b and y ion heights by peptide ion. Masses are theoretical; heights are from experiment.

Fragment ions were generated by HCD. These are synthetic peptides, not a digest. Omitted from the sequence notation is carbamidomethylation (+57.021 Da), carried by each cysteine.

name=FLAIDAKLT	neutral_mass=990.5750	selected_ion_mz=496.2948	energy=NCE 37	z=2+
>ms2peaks
120.07[9] (y1)
261.16[100] (b2)
330.70[2] (y6 2+)
332.20[26] (b3)
361.24[29] (y3)
432.28[17] (y4)
547.31[14] (y5)
660.39[6] (y6)
731.43[11] (y7)
844.51[2] (y8)
END

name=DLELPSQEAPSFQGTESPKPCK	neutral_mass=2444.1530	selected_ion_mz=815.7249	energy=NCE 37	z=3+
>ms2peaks
147.11[4] (y1)
229.12[100] (b2)
307.14[8] (y2)
358.16[60] (b3)
404.20[52] (y3)
471.24[3] (b4)
532.29[6] (y4)
629.34[18] (y5)
639.81[2] (y11 2+)
683.33[1] (y12 2+)
716.38[15] (y6)
731.85[12] (y13 2+)
767.37[3] (y14 2+)
845.42[7] (y7)
939.44[2] (y17 2+)
946.47[4] (y8)
987.96[2] (y18 2+)
1003.49[19] (y9)
1131.55[6] (y10)
1278.61[3] (y11)
1365.65[4] (y12)
1462.70[30] (y13)
1533.74[6] (y14)
1662.78[3] (y15)
END

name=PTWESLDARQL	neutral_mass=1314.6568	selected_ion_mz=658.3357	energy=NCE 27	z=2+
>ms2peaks
132.10[7] (y1)
199.11[100] (b2)
260.16[7] (y2)
385.19[21] (b3)
416.26[14] (y3)
487.30[82] (y4)
514.23[43] (b4)
592.79[7] (b10 2+)
601.26[11] (b5)
602.33[50] (y5)
715.41[29] (y6)
802.44[75] (y7)
829.37[11] (b7)
931.48[50] (y8)
1117.56[32] (y9)
1218.61[7] (y10)
END

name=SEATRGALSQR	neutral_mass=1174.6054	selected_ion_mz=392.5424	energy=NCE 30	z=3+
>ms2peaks
175.12[17] (y1)
217.08[9] (b2)
390.21[9] (y3)
394.23[1] (y7 2+)
444.75[12] (y8 2+)
480.27[100] (y9 2+)
503.29[5] (y4)
544.79[18] (y10 2+)
631.35[10] (y6)
END

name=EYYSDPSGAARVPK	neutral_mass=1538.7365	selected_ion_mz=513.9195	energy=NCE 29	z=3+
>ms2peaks
147.11[2] (y1)
244.17[8] (y2)
293.11[4] (b2)
393.24[3] (y8 2+)
441.76[100] (y9 2+)
499.27[16] (y10 2+)
542.79[34] (y11 2+)
570.37[4] (y5)
624.32[18] (y12 2+)
641.41[3] (y6)
698.43[12] (y7)
705.85[1] (y13 2+)
785.46[12] (y8)
882.52[11] (y9)
997.54[1] (y10)
END

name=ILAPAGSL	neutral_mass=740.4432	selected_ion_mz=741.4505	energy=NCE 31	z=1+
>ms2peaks
132.10[2] (y1)
219.13[1] (y2)
227.18[11] (b2)
276.16[4] (y3)
298.21[4] (b3)
347.19[4] (y4)
395.27[2] (b4)
444.25[100] (y5)
466.30[2] (b5)
515.28[25] (y6)
523.32[2] (b6)
610.36[2] (b7)
END

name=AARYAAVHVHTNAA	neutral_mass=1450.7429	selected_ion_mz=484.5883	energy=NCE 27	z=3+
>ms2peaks
143.08[2] (b2)
161.09[37] (y2)
275.14[3] (y3)
302.66[5] (b6 2+)
375.19[5] (y7 2+)
376.18[3] (y4)
420.73[25] (b8 2+)
470.26[10] (b9 2+)
533.28[7] (b5)
538.79[29] (b10 2+)
589.31[20] (b11 2+)
604.32[27] (b6)
612.31[5] (y6)
646.34[100] (b12 2+)
681.85[34] (b13 2+)
690.86[5] (y13 2+)
703.39[27] (b7)
749.37[7] (y7)
840.45[3] (b8)
939.52[14] (b9)
END

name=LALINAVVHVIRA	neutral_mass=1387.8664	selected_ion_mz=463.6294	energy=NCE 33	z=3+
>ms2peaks
185.13[89] (b2)
246.16[9] (y2)
298.19[16] (y5 2+)
298.21[15] (b3)
347.72[18] (y6 2+)
359.24[16] (y3)
397.26[17] (y7 2+)
432.77[22] (y8 2+)
458.31[34] (y4)
489.80[73] (y9 2+)
525.34[2] (b5)
546.34[51] (y10 2+)
595.37[81] (y5)
596.38[23] (b6)
602.88[25] (y11 2+)
638.40[14] (y12 2+)
694.44[100] (y6)
695.45[31] (b7)
793.50[50] (y7)
794.51[19] (b8)
864.54[37] (y8)
978.58[74] (y9)
1091.67[8] (y10)
END

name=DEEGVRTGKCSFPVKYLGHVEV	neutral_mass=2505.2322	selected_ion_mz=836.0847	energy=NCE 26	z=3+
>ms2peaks
245.08[48] (b2)
247.13[11] (y2)
346.20[19] (y3)
374.12[11] (b3)
431.14[11] (b4)
540.28[30] (y5)
566.76[22] (b10 2+)
570.82[48] (y10 2+)
610.27[19] (b11 2+)
644.36[11] (y11 2+)
683.81[70] (b12 2+)
686.31[26] (b6)
767.89[26] (y13 2+)
816.43[26] (y7)
927.45[15] (b16 2+)
944.52[19] (y8)
972.47[22] (b9)
983.99[26] (b17 2+)
1012.50[30] (b18 2+)
1067.07[22] (y19 2+)
1081.03[100] (b19 2+)
1130.56[48] (b20 2+)
1131.59[37] (y20 2+)
1140.64[56] (y10)
1366.61[15] (b12)
END